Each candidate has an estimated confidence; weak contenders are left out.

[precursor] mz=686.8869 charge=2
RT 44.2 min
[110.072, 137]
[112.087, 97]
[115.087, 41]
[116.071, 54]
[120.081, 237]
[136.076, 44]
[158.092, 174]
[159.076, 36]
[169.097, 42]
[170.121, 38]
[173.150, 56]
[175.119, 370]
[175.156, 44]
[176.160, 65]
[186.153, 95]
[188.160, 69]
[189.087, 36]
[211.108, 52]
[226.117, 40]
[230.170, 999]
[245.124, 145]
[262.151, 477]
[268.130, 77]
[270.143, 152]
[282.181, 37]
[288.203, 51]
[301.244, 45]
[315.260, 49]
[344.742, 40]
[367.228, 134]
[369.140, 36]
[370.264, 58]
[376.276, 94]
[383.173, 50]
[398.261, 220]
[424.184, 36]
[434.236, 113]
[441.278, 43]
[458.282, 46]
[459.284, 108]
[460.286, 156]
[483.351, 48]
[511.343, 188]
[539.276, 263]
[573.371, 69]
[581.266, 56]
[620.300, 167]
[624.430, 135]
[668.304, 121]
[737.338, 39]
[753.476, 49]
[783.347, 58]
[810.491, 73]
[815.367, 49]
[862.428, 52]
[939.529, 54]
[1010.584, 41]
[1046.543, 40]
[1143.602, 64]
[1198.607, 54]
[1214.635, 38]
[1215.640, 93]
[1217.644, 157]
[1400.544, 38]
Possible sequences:
* [TMT6plex]-PALLEGEATSR [99%]
Monoisotopic mass: 1371.7561 Da; Error: +2.3 ppm; Share of listed intensity explained: 51%; Cleavages seen: 10 of 10; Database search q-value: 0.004; From protein: dihydropyrimidinase (KIW84_020590, A0A9D4Y5X2); Position in protein: 286-296; Measured neutral mass: 1371.759 Da; Residues whose order the peaks leave open: none
Matched peaks:
Imm-R-NH3 112.087
y1-NH3 158.092
y1 175.119
intact tag 230.170
y2-NH3 245.124
y2 262.151
a2 370.264
b2 398.261
y4 434.236
a3 483.351
b3 511.343
y6 620.300
b4 624.430
b5 753.476
b6 810.491
y8 862.428
b7 939.529
b8 1010.584
y10 1046.543

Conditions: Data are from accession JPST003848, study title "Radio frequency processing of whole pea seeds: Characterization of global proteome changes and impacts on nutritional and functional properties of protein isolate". Material from Lathyrus oleraceus subsp. oleraceus was analysed. The sample: material: seed protein isolate. Digestion protease: trypsin. These are HCD spectra acquired on Q Exactive.